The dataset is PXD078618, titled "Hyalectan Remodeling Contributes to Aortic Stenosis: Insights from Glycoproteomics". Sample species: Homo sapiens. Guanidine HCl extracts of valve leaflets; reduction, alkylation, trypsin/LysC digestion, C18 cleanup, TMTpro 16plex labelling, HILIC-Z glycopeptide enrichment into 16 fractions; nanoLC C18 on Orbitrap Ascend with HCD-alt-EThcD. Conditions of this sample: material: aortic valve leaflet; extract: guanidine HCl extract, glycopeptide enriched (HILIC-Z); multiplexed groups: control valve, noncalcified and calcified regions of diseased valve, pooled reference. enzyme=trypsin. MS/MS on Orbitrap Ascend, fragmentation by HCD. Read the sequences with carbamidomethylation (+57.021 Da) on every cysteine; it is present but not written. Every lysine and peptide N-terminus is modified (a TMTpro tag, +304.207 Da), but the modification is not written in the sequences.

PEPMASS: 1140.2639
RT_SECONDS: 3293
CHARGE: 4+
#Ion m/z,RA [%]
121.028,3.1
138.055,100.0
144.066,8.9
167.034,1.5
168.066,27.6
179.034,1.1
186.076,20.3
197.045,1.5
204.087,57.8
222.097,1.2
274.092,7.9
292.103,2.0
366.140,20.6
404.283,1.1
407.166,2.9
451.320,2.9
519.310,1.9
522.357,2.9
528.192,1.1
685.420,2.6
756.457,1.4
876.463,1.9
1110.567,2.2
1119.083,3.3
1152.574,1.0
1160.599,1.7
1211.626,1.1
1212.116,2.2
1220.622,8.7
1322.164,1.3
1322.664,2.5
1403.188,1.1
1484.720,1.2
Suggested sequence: VDLEDFENNTAYAK plus an N-glycan near 2321 Da; its composition is open
Reliability: probable
Neutral mass: 4557.026 Da
Fragment ions: y_1 = 451.320, y_2 = 522.357, y_3 = 685.420, y_4 = 756.457, b_1 = 404.283, b_2 = 519.310, b_5 = 876.463, b_7 = 1152.574, oxonium HexNAc fragment = 138.055, oxonium HexNAc fragment = 144.066, oxonium HexNAc-2H2O = 168.066, oxonium HexNAc-H2O = 186.076, oxonium HexNAc = 204.087, oxonium HexHexNAc = 366.140, oxonium Hex2HexNAc = 528.192, Y0++ = 1119.083, Y1++ = 1220.622, Y2++ = 1322.164, Y3++ = 1403.188, Y2++ iso1 = 1322.664